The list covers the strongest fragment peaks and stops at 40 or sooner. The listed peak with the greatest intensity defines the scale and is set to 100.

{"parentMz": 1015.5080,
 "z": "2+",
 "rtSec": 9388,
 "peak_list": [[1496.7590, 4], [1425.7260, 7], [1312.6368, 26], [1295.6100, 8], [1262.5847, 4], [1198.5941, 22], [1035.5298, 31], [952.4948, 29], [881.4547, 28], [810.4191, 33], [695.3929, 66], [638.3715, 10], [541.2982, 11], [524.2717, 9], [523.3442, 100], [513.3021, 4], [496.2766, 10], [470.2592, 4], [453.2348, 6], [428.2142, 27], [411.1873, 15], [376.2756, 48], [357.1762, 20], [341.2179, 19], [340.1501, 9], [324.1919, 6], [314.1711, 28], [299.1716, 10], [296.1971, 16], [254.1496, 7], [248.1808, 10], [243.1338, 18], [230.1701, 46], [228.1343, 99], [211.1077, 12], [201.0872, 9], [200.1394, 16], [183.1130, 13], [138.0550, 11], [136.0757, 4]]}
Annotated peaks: 376.28: y(1), 523.34: y(2), 638.37: y(3), 695.39: y(4), 810.42: y(5), 881.45: y(6), 952.49: y(7), 1262.58: y(9), 228.13: b(2), 341.22: b(3), 470.26: b(4), 541.30: b(5), 1035.53: y(8)-CH4SO, 1198.59: y(9)-CH4SO, 1312.64: y(10)-CH4SO, 1425.73: y(11)-CH4SO, 1496.76: y(12)-CH4SO, 211.11: b(2)-NH3, 324.19: b(3)-NH3, 453.23: b(4)-NH3, 524.27: b(5)-NH3, 200.14: a(2), 513.30: a(5), 201.09: internal EA, 243.13: internal LE, 299.17: internal AIN, 314.17: internal LEA, 357.18: internal NLE, 428.21: internal NLEA, 136.08: Y immonium, 230.17: tag ion
Peptide: LNLEAINYM(ox)AADGDFK(tmt)
Confidence: 99%
Also possible: -
Modifications: oxidation on M9 and a TMT 6/10/11-plex tag on K16 | Formula: C87[13C]4H141N20[15N]O29S | Monoisotopic mass: 2029.0029 Da | Error: -0.7 ppm | Intensity explained: 88% | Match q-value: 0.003 | Source protein: Galectin-1 (LGALS1, P09382) | Protein positions: 113-128 | Species: Homo sapiens | Precursor neutral mass: 2029.001 Da | Order not fixed by the main ion series: L1-N2, I6-N7, Y8-M9

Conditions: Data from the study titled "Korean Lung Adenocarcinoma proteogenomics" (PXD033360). The analysed material came from Homo sapiens. Experimental condition: material: lung tissue; clinical group: never-smoker lung adenocarcinoma without EGFR or ALK alteration; extract: tryptic peptides, high-pH reversed-phase fraction, global proteome; fraction: 8. The sample was digested using trypsin. Instrument: Q Exactive, HCD.